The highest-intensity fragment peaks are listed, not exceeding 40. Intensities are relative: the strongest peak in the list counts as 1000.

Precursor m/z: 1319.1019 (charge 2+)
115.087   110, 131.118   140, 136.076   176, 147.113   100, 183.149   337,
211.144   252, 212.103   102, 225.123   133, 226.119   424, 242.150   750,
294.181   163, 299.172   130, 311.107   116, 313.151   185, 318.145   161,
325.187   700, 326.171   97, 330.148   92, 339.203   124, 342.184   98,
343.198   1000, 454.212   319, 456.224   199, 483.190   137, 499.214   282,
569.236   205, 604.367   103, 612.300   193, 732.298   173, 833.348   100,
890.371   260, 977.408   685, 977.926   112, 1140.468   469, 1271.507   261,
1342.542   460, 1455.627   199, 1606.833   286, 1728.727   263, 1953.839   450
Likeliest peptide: LQTMPLPQSGEIAMYSGTYDC(cam)FK
Reliability: very high, 99%
Modified residues: carbamidomethylation on C21 | Molecular formula: C116H177N27O37S3 | Monoisotopic mass: 2636.1961 Da | Mass error: -2.6 ppm | Share of listed intensity explained: 87% | Bond coverage: 16 of 22 | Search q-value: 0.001 | Organism: Spodoptera frugiperda | Neutral mass: 2636.189 Da | Stretches of unproven order: L1-Q2, M4-L6, P7-Q8, S9-E11
Marked peaks:
imm Y: 136.076
y1: 147.113
int PL-CO: 183.149
int PL: 211.144
b2-NH3: 225.123
int PQ: 226.119
b2: 242.150
y2: 294.181
int PQS: 313.151
b3-H2O: 325.187
b3-NH3: 326.171
int TMP: 330.148
int LPQ: 339.203
int MPL: 342.184
b3: 343.198
y3: 454.212
b4-H2O: 456.224
int PQSGE: 499.214
y4: 569.236
int PQSGEI: 612.300
y5: 732.298
y6: 833.348
y7: 890.371
y8: 977.408
y9: 1140.468
y10: 1271.507
y11: 1342.542
y12: 1455.627
y15: 1728.727
y17: 1953.839

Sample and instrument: The study covers Spodoptera frugiperda and Trichoplusia ni. The sample: strain: Sf21; material: cells; extract: tryptic peptides, high pH reversed-phase prefractionated; method: MaxQuant Andromeda peak list, HCD FTMS. enzyme=trypsin. Fragment peaks have been charge-reduced to 1+ wherever their charge could be determined.